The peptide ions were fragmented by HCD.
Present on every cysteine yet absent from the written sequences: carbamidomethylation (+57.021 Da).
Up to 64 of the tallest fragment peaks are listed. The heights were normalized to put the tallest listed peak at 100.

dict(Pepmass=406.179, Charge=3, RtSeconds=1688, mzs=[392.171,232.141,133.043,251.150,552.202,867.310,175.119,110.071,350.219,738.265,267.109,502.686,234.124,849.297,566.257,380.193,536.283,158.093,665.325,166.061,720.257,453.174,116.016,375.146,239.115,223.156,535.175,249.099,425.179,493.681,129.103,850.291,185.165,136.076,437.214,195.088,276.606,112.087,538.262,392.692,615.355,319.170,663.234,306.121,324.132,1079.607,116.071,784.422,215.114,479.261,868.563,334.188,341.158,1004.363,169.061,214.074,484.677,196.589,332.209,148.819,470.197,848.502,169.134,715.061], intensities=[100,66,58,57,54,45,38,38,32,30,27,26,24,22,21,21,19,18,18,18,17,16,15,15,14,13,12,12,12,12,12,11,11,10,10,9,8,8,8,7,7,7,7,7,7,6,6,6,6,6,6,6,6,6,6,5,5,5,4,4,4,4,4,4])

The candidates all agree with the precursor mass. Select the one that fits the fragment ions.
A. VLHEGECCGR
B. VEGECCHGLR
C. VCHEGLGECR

Choice A (VLHEGECCGR).

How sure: 0.99
Assigned peaks: 175.119 (y1), 232.141 (y2), 392.171 (y3), 196.589 (y3^2+), 552.202 (y4), 276.606 (y4^2+), 738.265 (y6), 867.310 (y7), 1004.363 (y8), 502.686 (y8^2+), 350.219 (b3), 479.261 (b4), 536.283 (b5), 665.325 (b6), 158.093 (y1-NH3), 215.114 (y2-NH3), 375.146 (y3-NH3), 535.175 (y4-NH3), 663.234 (y5-H2O), 720.257 (y6-H2O), 849.297 (y7-H2O), 850.291 (y7-NH3), 493.681 (y8-H2O^2+), 332.209 (b3-H2O), 185.165 (a2), 223.156 (internal-LH-CO), 239.115 (internal-HE-CO), 249.099 (internal-HE-H2O), 251.150 (internal-LH), 267.109 (internal-HE), 306.121 (internal-HEG-H2O), 324.132 (internal-HEG), 380.193 (internal-LHE), 437.214 (internal-LHEG), 453.174 (internal-HEGE), 110.071 (Imm-H), 112.087 (Imm-R-NH3), 133.043 (Imm-C(cam))